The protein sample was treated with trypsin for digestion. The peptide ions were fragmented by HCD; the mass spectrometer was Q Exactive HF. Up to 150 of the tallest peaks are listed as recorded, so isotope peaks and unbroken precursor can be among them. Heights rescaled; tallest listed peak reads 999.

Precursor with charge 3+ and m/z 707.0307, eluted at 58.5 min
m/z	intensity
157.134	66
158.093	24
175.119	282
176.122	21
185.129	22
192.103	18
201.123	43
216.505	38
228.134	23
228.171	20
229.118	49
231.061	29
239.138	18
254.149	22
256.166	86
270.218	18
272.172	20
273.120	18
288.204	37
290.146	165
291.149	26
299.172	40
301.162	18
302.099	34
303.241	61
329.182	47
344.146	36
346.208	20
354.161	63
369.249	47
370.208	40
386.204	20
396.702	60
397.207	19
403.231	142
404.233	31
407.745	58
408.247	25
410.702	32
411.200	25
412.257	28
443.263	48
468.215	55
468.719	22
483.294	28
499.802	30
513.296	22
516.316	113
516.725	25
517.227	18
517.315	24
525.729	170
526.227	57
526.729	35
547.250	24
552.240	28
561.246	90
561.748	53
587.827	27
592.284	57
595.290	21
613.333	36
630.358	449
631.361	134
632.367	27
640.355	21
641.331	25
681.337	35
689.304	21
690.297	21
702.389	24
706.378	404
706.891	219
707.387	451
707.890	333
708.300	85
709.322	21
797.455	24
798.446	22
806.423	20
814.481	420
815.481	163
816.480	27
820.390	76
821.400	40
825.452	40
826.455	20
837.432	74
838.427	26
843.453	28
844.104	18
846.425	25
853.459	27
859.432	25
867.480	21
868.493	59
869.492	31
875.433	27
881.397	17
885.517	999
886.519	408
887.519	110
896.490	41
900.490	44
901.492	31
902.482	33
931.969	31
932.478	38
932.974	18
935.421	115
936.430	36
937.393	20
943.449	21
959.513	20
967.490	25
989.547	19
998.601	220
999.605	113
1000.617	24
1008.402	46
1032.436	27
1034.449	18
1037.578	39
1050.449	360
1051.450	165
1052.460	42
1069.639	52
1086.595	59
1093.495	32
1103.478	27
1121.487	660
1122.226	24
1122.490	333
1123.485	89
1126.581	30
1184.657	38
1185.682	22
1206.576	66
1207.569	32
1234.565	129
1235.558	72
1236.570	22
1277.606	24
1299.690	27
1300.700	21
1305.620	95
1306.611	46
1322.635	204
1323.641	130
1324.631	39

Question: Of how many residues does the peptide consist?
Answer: Residues: 18.

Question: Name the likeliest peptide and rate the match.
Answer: SGRQYDIDDAIAK[Propionyl]NLIDR
Certainty: strong
Other candidates: -

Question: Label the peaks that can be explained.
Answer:
ion	m/z
y1	175.119
y2	290.146
y3	403.231
y4	516.316
y5	630.358
y6	814.481
y6^2	407.745
y7	885.517
y7^2	443.263
y8	998.601
y8^2	499.802
y9	1069.639
y10	1184.657
y11	1299.690
b3	301.162
b5	592.284
b6^2	354.161
b7	820.390
b7^2	410.702
b8	935.421
b8^2	468.215
b9	1050.449
b9^2	525.729
b10	1121.487
b10^2	561.246
b11	1234.565
b12	1305.620
y1-NH3	158.093
y2-NH3	273.120
y3-NH3	386.204
y5-NH3	613.333
y6-NH3	797.455
y7-NH3	868.493
y14-NH3^2	837.432
b6-H2O	689.304
b9-H2O	1032.436
b9-H2O^2	516.725
b10-H2O	1103.478
b10-H2O^2	552.240
a10	1093.495
a11	1206.576
a12	1277.606
internal AI-CO	157.134
internal AI	185.129
internal DI-CO	201.123
internal NL	228.134
internal AK[Propionyl]-CO	228.171
internal DI	229.118
internal DD	231.061
internal AK[Propionyl]	256.166
internal K[Propionyl]N	299.172
internal DDA	302.099
internal DID	344.146
internal IAK[Propionyl]	369.249
internal AK[Propionyl]N	370.208
internal K[Propionyl]NL	412.257
internal IAK[Propionyl]N	483.294
y1 isotope	176.122
y2 isotope	291.149
y3 isotope	404.233
y6^2 isotope	408.247
b7^2 isotope	411.200
b8^2 isotope	468.719
b9-H2O^2 isotope	517.227
y4 isotope	517.315
b9^2 isotope	526.227
b9^2 2nd isotope	526.729
b10^2 isotope	561.748
y5 isotope	631.361
y5 2nd isotope	632.367
y6 isotope	815.481
y6 2nd isotope	816.480
b7 isotope	821.400
y7-NH3 isotope	869.492
y7 isotope	886.519
y7 2nd isotope	887.519
b8 isotope	936.430
y8 isotope	999.605
y8 2nd isotope	1000.617
b9 isotope	1051.450
b9 2nd isotope	1052.460
b10 isotope	1122.490
b10 2nd isotope	1123.485
a11 isotope	1207.569
b11 isotope	1235.558
b11 2nd isotope	1236.570
y11 isotope	1300.700